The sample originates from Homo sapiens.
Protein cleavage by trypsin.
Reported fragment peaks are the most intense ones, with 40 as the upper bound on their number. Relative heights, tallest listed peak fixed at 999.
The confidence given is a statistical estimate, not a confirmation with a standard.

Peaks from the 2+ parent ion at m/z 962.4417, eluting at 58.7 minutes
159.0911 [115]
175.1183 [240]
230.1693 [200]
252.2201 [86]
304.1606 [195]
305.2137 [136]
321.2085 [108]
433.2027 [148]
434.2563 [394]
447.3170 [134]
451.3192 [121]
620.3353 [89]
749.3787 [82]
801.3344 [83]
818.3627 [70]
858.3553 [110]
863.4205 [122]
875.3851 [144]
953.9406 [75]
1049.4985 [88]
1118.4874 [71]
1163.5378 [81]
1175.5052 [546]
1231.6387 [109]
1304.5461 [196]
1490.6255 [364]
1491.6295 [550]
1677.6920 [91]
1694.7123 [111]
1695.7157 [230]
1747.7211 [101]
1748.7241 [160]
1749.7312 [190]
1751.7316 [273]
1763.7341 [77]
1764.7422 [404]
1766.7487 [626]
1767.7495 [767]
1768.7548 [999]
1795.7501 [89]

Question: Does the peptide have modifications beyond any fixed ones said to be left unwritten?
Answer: Yes, the peptide has a TMTpro tag on the N-terminus.

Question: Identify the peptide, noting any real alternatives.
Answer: [+304.2071]-EWEGGWGGAQEEER (confidence 0.99)

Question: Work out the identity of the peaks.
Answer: 175.1183 is y1 | 304.1606 is y2 | 433.2027 is y3 | 818.3627 is y7 | 875.3851 is y8 | 1118.4874 is y10 | 1175.5052 is y11 | 1304.5461 is y12 | 1490.6255 is y13 | 434.2563 is b1 | 620.3353 is b2 | 749.3787 is b3 | 863.4205 is b5 | 1049.4985 is b6 | 1163.5378 is b8 | 801.3344 is y7-NH3 | 858.3553 is y8-NH3 | 159.0911 is immonium W | 305.2137 is cleaved tag | 1491.6295 is y13+i

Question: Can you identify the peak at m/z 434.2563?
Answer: For m/z 434.2563, the assignment is b1: the first residue (E), charge 1+.

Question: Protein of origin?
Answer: C-type lectin domain family 11 member A (CLEC11A, Q9Y240), residues 28 to 41.

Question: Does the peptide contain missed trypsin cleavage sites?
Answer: Zero missed sites.

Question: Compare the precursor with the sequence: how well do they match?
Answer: Error -1.6 ppm vs. calculated m/z 962.4433.